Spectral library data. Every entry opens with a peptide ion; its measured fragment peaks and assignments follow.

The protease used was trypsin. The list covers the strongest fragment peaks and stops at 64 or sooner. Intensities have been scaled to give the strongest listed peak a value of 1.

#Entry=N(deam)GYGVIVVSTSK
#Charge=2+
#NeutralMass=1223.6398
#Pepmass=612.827
# peak_mz,RA,Annotation
86.096,0.142,imm(L/I)
87.056,0.012,
91.054,0.020,
110.071,0.096,
119.049,0.013,
120.081,0.042,
127.050,0.068,
129.102,0.125,y1-18
130.086,0.026,y1-17
136.076,1.000,imm(Y)
143.074,0.013,
143.118,0.015,
145.061,0.050,a2
147.113,0.058,y1
157.097,0.014,internal GV
172.011,0.011,
173.055,0.067,b2
181.097,0.013,
185.165,0.018,internal VI-28
193.097,0.015,internal GY-28
213.160,0.060,internal VI
216.134,0.015,y2-18
221.090,0.097,internal GY
227.101,0.035,
234.145,0.071,y2
239.102,0.022,
270.180,0.023,internal GVI
275.138,0.018,
278.114,0.014,internal GYG
290.114,0.061,
291.098,0.013,
299.173,0.012,
308.123,0.065,a3
312.227,0.045,internal VIV
320.159,0.065,internal YGV
329.147,0.018,
335.192,0.094,y3
336.120,0.044,b3
347.132,0.016,
355.070,0.036,
356.068,0.014,
357.067,0.026,
365.144,0.112,a4
369.248,0.051,internal GVIV
375.129,0.044,b4-18
384.135,0.012,
390.168,0.027,
393.140,0.090,b4
404.210,0.014,y4-18
422.223,0.192,y4
446.199,0.056,
447.189,0.026,
464.212,0.125,a5
468.318,0.020,
474.198,0.019,b5-18
492.211,0.077,b5
521.294,0.178,y5
605.294,0.018,b6
620.362,0.234,y6
733.326,0.022,
733.445,0.391,y7
832.518,0.083,y8
889.535,0.236,y9
Estimated confidence: 99%

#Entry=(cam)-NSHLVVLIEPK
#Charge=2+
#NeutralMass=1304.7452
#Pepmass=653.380
# peak_mz,RA,Annotation
92.347,0.023,
92.424,0.055,
101.071,0.032,
101.107,0.040,imm(K)
102.055,0.131,imm(E)
110.071,0.436,imm(H)
120.081,0.115,
127.050,0.138,
127.086,0.025,
129.102,0.264,y1-18
130.065,0.026,
130.086,0.123,y1-17
133.086,0.146,
136.076,0.247,
141.066,0.029,
144.078,0.022,a1
145.061,0.028,
147.113,0.264,y1
159.079,0.024,
159.092,0.151,
172.071,0.024,b1
177.112,0.051,
214.082,0.089,
223.155,0.029,
226.155,0.187,y2-18
230.081,0.042,
231.109,0.027,a2
244.165,1.000,y2
246.127,0.028,
251.147,0.026,
252.097,0.030,
259.103,0.033,b2
312.229,0.049,internal LVV
351.142,0.037,
355.198,0.252,y3-18
361.124,0.176,
379.137,0.034,b3-17
396.163,0.142,b3
411.158,0.027,
417.218,0.032,
417.428,0.027,
509.249,0.277,b4
597.005,0.028,
608.316,0.253,b5
632.313,0.033,
644.364,0.036,parent-18^2
690.361,0.041,b6-17
698.433,0.085,y6
703.346,0.029,
707.386,0.267,b6
708.381,0.093,
742.835,0.027,
792.853,0.030,
797.505,0.133,y7
820.466,0.188,b7
896.267,0.028,
910.595,0.105,y8
913.990,0.028,
1047.639,0.047,y9
Estimated confidence: 85%